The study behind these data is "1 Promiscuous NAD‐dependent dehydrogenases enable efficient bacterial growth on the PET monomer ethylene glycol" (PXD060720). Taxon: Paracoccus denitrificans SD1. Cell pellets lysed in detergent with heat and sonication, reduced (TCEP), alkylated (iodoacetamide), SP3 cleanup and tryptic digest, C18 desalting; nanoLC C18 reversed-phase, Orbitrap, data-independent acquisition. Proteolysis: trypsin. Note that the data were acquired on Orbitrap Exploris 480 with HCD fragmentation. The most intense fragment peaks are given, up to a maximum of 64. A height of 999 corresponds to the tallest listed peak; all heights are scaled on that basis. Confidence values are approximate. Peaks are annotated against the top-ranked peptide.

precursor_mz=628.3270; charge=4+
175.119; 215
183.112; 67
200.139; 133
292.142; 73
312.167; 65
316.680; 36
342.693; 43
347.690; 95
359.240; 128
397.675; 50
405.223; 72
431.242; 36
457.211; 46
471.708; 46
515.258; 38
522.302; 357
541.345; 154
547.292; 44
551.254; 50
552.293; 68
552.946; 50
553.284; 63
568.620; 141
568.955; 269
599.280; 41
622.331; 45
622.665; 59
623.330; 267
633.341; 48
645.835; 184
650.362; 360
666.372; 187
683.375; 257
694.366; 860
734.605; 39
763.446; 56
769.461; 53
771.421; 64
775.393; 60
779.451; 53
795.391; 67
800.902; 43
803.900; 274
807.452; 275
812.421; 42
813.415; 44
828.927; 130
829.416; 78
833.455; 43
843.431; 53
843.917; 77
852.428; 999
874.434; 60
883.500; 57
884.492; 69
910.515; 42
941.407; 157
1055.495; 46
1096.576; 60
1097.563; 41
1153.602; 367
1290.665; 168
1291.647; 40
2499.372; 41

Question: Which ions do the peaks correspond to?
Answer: y1 = 175.12, y3 = 359.24, y4 = 522.30, y5 = 650.36, y6 = 763.45, y7 = 910.52, y9 = 1096.58, y10 = 1153.60, y11 = 1290.67, y11^2 = 645.84, y14^2 = 775.39, y15^2 = 803.90, y16^2 = 852.43, y16^3 = 568.62, b3 = 292.14, b4 = 405.22, b5 = 552.29, b6 = 623.33, b6^2 = 312.17, b7 = 694.37, b7^2 = 347.69, b8 = 807.45, b17^2 = 800.90, b18^2 = 874.43, y5-17 = 633.34, y15-17^2 = 795.39, y16-18^2 = 843.43, y16-17^2 = 843.92, a7 = 666.37, a8 = 779.45, PGSATH internal = 551.25, y16^3 13C = 568.96

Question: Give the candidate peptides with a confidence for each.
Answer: PGHLFAALPGSATHGGEFIQYALR
Reliability: 0.99

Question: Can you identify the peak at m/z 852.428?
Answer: The ion at m/z 852.428 is y16^2, corresponding to the last 16 residues (PGSATHGGEFIQYALR), charge 2+.

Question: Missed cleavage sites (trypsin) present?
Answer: No.

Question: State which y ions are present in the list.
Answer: y1, y3, y4, y5, y6, y7, y9, y10, y11, y14, y15 and y16.

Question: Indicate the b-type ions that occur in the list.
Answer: b3, b4, b5, b6, b7, b8, b17 and b18.